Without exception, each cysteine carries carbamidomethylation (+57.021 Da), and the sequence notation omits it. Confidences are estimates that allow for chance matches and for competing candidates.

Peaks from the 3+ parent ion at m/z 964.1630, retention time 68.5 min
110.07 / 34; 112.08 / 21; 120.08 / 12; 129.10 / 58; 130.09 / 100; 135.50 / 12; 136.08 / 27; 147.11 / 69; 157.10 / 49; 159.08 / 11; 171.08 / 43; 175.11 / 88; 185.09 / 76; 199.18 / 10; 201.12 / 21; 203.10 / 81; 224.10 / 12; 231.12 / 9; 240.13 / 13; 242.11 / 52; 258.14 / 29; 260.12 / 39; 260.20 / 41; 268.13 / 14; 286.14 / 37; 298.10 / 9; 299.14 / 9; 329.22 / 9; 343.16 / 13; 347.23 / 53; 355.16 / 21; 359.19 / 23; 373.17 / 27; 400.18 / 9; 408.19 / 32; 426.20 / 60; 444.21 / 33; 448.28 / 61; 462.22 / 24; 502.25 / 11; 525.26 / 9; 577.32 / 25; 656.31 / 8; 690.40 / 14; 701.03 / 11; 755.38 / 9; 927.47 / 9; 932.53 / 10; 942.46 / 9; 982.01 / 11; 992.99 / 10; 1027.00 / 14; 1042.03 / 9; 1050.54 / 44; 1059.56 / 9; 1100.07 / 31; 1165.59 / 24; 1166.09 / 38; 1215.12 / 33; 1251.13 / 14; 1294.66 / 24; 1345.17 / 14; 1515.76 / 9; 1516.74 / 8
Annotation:
147.11	y1 +K
260.20	y2 +L
347.23	y3 +S
448.28	y4 +T
577.32	y5 +E
690.40	y6 +L
932.53	y8 +EL
982.01	y16 2+
1050.54	y17 2+ +H
1100.07	y18 2+ +V
1165.59	y19 2+ +M
1215.12	y20 2+ +V
203.10	b2 +TT
462.22	b5 +TSA
129.10	y1-H2O
130.09	y1-NH3
329.22	y3-H2O
1042.03	y17-NH3 2+
185.09	b2-H2O
286.14	b3-H2O
373.17	b4-H2O
444.21	b5-H2O
175.11	a2
159.08	internal SA
201.12	internal SL
231.12	internal VM
240.13	internal SAV-H2O
242.11	internal TSA-H2O
258.14	internal SAV
260.12	internal TSA
298.10	internal HC
359.19	internal KTE
110.07	imm(H)
1166.09	y19 2+ isotope
Potential peptides:
#1 TTTSAVMVHCLRQKTEDELLETSLK | 99%
PTMs: only the fixed ones
Formula: C121H208N34O43S2
Monoisotopic mass: 2889.4576 Da
Error: +3.3 ppm
Explained intensity: 71%
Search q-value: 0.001
Protein's organism: Mus musculus
Measured neutral mass: 2889.467 Da
Residues whose order the peaks leave open: T3-A5, C10-D17, E18-L19

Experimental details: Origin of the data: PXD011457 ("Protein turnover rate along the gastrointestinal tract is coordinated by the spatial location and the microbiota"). The analysed material came from Mus musculus. Sample conditions: fraction: SAX fraction pH 3. The proteins underwent trypsin digestion. These are HCD spectra.